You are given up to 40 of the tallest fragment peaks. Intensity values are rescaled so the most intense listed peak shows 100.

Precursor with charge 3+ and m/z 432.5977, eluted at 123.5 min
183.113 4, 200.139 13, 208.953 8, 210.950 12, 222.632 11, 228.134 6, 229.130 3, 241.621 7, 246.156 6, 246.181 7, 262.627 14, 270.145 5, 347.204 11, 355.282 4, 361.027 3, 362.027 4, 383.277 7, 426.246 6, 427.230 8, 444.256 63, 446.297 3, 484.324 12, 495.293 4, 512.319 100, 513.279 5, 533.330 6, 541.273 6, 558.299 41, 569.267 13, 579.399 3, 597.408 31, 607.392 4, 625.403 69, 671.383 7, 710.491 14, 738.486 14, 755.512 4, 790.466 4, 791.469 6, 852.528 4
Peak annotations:
200.139: IN-CO internal
222.632: y4^2+
228.134: IN internal
229.130: y2-NH3
246.156: y2
270.145: PTA internal
347.204: y3
355.282: a3
383.277: b3
426.246: y4-H2O
427.230: y4-NH3
444.256: y4
484.324: a4
495.293: b4-NH3
512.319: b4
541.273: y5-NH3
558.299: y5
597.408: a5
607.392: b5-H2O
625.403: b5
671.383: y6
710.491: a6
738.486: b6
852.528: b7
Top hit: RLIEIINPTAR, probability 99%
Chemical formula: C57H102N18O16
Protein: Small ribosomal subunit protein uS10 (rpsJ, Q8KAH1)
Species: Chlorobaculum tepidum
Neutral mass: 1294.771 Da
Stretches of unproven order: R1-I3, A10-R11

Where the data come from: The sample under study is from Chlorobaculum tepidum TLS. Sample conditions: material: whole cell lysate; time: 40 hours post incubation. Cleaved with trypsin. Fragmented by HCD.